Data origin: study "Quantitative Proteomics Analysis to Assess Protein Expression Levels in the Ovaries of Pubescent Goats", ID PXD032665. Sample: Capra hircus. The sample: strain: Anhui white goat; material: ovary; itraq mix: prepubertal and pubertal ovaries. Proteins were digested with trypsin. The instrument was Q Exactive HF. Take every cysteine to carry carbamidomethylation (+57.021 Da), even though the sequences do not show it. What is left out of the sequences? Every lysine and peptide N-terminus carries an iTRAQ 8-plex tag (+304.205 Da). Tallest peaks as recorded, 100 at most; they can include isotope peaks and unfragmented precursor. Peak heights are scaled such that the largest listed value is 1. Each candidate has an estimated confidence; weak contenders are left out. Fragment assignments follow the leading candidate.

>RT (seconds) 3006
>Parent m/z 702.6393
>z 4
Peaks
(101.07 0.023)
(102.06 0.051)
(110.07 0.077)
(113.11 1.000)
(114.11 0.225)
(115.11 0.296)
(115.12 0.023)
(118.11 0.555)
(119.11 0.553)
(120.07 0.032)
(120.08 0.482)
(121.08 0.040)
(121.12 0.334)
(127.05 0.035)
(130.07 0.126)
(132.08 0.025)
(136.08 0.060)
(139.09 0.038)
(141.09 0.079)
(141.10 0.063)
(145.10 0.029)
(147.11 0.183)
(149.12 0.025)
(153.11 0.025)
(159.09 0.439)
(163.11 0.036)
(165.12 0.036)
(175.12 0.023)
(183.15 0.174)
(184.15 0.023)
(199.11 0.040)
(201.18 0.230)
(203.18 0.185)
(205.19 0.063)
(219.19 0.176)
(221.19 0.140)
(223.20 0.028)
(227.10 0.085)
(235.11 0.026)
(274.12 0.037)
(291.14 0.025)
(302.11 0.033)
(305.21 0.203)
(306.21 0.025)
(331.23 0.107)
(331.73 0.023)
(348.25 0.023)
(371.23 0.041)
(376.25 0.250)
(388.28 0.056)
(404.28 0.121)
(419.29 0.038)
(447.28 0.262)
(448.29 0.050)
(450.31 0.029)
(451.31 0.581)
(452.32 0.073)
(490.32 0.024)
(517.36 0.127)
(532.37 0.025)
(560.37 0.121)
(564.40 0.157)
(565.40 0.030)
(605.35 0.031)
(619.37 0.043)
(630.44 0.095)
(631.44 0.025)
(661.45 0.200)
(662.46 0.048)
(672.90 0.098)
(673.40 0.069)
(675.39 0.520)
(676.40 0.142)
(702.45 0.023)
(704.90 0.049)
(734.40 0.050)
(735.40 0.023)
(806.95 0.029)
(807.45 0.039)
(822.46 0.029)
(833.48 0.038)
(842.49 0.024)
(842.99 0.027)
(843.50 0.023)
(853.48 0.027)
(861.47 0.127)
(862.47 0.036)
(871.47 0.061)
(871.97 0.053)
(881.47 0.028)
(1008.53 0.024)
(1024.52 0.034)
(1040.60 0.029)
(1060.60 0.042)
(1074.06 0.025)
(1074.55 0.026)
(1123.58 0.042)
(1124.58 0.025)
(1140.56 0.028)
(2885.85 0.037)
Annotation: 102.06 imm E; 113.11 tag reporter; 114.11 tag reporter; 115.11 tag reporter; 115.12 tag reporter; 118.11 tag reporter; 119.11 tag reporter; 121.12 tag reporter; 159.09 imm W; 235.11 int FS; 274.12 int DW-CO; 302.11 int DW; 305.21 intact tag; 306.21 intact tag isotope; 331.23 y3^2; 331.73 y3^2 isotope; 348.25 a1; 376.25 b1; 419.29 a2; 447.28 b2; 448.29 b2 isotope; 451.31 y1; 532.37 a3; 560.37 b3; 564.40 y2; 565.40 y2 isotope; 605.35 int DGK; 619.37 int GKE; 661.45 y3; 662.46 y3 isotope; 675.39 b4; 676.40 b4 isotope; 734.40 int DGKE; 735.40 int DGKE isotope; 806.95 b9^2; 807.45 b9^2 isotope; 833.48 a5; 861.47 b5; 862.47 b5 isotope; 871.47 b10^2; 871.97 b10^2 isotope; 1008.53 b6; 1074.06 b14^2; 1123.58 b7; 1124.58 b7 isotope
Sequence: AAIDWFDGKEFSGNPIK (99%)
PTMs: only the fixed ones
Molecular formula: C109[13C]21H199N30[15N]3O35
Calculated mass: 2806.5422 Da
Precursor error: -5.0 ppm
Share of listed intensity explained: 65%
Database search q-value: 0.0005
Neutral mass: 2806.528 Da
Order not shown by the fragments: G8-K9, F11-N14